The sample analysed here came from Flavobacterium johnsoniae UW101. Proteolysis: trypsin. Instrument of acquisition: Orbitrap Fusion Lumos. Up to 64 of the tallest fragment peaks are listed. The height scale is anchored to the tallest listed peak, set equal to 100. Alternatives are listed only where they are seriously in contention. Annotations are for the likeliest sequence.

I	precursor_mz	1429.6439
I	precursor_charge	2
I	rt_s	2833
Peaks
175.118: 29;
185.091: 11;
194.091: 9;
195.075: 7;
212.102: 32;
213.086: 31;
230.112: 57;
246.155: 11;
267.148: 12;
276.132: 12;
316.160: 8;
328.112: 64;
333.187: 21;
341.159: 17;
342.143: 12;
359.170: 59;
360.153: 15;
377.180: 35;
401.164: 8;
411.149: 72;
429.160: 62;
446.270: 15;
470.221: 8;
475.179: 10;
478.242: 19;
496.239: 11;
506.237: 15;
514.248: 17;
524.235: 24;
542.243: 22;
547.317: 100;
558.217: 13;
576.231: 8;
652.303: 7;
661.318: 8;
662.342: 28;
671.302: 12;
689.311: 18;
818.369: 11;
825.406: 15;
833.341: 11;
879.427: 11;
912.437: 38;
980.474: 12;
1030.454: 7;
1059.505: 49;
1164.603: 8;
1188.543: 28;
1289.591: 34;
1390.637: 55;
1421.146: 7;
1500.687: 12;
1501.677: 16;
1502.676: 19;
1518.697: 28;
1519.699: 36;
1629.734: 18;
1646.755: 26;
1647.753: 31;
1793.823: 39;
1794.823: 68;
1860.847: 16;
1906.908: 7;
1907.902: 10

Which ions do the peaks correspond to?
y1	175.118
b2-H2O	212.102
b2-NH3	213.086
b2	230.112
y2	246.155
int FQ	276.132
y3-NH3	316.160
int PDD	328.112
y3	333.187
b3-H2O	359.170
b3-NH3	360.153
b3	377.180
int PDDT	429.160
y4	446.270
int FPDD	475.179
b4-H2O	506.237
int PDDTI	542.243
y5	547.317
y6	662.342
int PDDTIF	689.311
y7	825.406
b7-H2O	833.341
y8	912.437
y9	1059.505
y10	1188.543
y11	1289.591
y12	1390.637
prec-NH3^2	1421.146
y13-H2O	1500.687
y13-NH3	1501.677
y13-NH3 13C	1502.676
y13	1518.697
y13 13C	1519.699
y14-NH3	1629.734
y14	1646.755
y14 13C	1647.753
y15	1793.823
y15 13C	1794.823
y16	1906.908
y16 13C	1907.902

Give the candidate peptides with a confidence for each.
QTFFPDDTIFQQTTEFSYDTLSAR (90%)

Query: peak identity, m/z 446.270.
m/z 446.270 is due to y4, that is, the last 4 residues (LSAR), charge 1+.

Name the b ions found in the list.
b2 and b3.